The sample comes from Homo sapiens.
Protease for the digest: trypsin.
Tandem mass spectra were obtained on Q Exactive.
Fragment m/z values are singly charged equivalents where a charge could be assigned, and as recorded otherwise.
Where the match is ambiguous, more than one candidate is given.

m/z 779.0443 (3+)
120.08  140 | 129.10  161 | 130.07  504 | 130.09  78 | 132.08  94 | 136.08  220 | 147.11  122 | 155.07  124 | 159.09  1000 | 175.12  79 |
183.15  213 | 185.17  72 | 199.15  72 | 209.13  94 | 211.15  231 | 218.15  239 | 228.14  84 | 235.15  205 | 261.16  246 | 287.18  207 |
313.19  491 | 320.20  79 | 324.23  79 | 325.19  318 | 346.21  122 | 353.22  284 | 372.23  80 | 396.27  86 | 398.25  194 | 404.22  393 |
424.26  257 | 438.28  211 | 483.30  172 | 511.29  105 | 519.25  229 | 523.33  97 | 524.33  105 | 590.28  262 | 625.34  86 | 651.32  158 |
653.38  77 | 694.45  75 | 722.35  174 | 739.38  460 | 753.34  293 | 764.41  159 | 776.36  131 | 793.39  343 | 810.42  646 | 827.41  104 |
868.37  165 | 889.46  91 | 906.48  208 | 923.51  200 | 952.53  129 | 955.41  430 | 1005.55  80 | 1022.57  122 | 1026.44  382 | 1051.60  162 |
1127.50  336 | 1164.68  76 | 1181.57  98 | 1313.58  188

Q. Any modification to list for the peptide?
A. None.

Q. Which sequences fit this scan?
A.
1. PLNVSNNALVWTASDYADGEAK: 99%

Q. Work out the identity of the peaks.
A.
ion	m/z
y1-H2O+	129.10
y1-NH3+	130.09
immonium Y	136.08
y1+	147.11
immonium W	159.09
a2+	183.15
b2+	211.15
y2+	218.15
int LN	228.14
b3+	325.19
a4+	396.27
y4+	404.22
b4+	424.26
a5+	483.30
b5+	511.29
y5+	519.25
y6+	590.28
b6+	625.34
b7-NH3+	722.35
b7+	739.38
y7+	753.34
b8-NH3+	793.39
b8+	810.42
y8+	868.37
b9-NH3+	906.48
b9+	923.51
y9+	955.41
b10-NH3+	1005.55
b10+	1022.57
y10+	1026.44
y11+	1127.50
y12+	1313.58